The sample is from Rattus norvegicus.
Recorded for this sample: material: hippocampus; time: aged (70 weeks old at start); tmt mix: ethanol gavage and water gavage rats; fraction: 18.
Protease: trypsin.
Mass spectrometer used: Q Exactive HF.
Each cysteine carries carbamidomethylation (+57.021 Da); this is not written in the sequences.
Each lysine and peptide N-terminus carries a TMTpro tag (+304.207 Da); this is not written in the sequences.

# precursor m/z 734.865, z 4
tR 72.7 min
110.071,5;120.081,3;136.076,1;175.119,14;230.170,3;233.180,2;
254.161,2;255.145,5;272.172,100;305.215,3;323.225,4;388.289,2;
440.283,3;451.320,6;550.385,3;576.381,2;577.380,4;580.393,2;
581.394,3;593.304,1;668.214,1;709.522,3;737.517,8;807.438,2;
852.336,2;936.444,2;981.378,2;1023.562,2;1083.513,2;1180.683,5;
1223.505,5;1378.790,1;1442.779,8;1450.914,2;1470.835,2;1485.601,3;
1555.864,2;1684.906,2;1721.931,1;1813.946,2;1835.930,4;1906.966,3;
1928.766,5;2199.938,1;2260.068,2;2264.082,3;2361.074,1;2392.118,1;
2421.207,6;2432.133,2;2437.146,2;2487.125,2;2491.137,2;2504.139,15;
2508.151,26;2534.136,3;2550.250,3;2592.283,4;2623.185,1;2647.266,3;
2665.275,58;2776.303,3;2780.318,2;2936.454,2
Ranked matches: {"KPSSGDFDLEEALTGGADEDPR plus a sodium ion in place of a proton (+21.982 Da), site not determined": "90%"}
Protein: Cd99 protein (Cd99, B4F7A5)
Position in protein: 50-71
Protein's organism: Rattus norvegicus
Neutral mass: 2935.431 Da
Annotated peaks: y2 at 272.172 | b20 at 2665.275 | y1 at 175.119 | b8 at 1442.779 | b1 at 737.517 | b18 at 2421.207 | b6 at 1180.683 | y2-NH3 at 255.145 | b11 at 1835.930 | intact tag at 305.215 | b12 at 1906.966 | a1 at 709.522 | b19 at 2550.250 | b20-H2O at 2647.266 | immonium F at 120.081 | y2-H2O at 254.161 | precursor at 2936.454 | b10 at 1684.906 | b9 at 1555.864 | y11-H2O at 1083.513 | y21 at 2199.938